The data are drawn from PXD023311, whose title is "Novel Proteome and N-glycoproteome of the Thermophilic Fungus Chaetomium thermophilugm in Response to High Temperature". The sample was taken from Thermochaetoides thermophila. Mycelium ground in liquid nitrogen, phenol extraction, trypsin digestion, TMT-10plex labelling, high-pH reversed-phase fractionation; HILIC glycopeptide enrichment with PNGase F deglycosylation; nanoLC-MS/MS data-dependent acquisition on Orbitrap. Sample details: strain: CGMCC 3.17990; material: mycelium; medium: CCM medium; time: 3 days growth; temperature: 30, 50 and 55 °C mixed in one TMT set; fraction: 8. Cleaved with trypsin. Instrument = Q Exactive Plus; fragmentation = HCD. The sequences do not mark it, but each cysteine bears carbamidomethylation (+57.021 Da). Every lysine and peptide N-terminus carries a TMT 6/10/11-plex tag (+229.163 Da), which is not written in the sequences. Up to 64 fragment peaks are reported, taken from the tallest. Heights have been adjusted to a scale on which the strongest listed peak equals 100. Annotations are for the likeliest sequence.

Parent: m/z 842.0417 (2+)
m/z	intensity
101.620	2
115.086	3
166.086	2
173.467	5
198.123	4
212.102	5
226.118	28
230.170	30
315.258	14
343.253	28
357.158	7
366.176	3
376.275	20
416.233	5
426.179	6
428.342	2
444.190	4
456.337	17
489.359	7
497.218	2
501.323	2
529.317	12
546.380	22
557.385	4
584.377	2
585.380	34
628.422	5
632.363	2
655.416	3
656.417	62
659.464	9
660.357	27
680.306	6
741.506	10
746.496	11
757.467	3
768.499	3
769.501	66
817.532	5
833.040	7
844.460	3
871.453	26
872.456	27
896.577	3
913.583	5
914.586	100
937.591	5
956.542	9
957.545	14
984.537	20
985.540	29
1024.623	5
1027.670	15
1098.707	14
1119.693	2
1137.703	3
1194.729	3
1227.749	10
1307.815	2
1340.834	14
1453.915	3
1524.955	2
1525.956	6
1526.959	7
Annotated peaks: 376.275 (y1 +K) | 489.359 (y2 +L) | 546.380 (y3 +G) | 659.464 (y4 +L) | 746.496 (y5 +S) | 817.532 (y6 +A) | 914.586 (y7 +P) | 1027.670 (y8 +L) | 1098.707 (y9 +A) | 1227.749 (y10 +E) | 1340.834 (y11 +L) | 343.253 (b1 +I) | 456.337 (b2 +L) | 585.380 (b3 +E) | 656.417 (b4 +A) | 769.501 (b5 +L) | 937.591 (b7 +PA) | 1024.623 (b8 +S) | 1137.703 (b9 +L) | 1194.729 (b10 +G) | 1307.815 (b11 +L) | 896.577 (y7-H2O) | 1119.693 (b9-H2O) | 315.258 (a1) | 428.342 (a2) | 557.385 (a3) | 628.422 (a4) | 741.506 (a5) | 833.040 (prec-H2O 2+) | 230.170 (whole tag)
Likeliest peptide: ILEALPASLGLK (99%)
Mods: only the fixed ones; Monoisotopic mass: 1682.0748 Da; Error: -3.5 ppm; Share of listed intensity explained: 65%; Bonds covered: 11 of 11; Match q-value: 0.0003; Precursor neutral mass: 1682.069 Da; Stretches of unproven order: none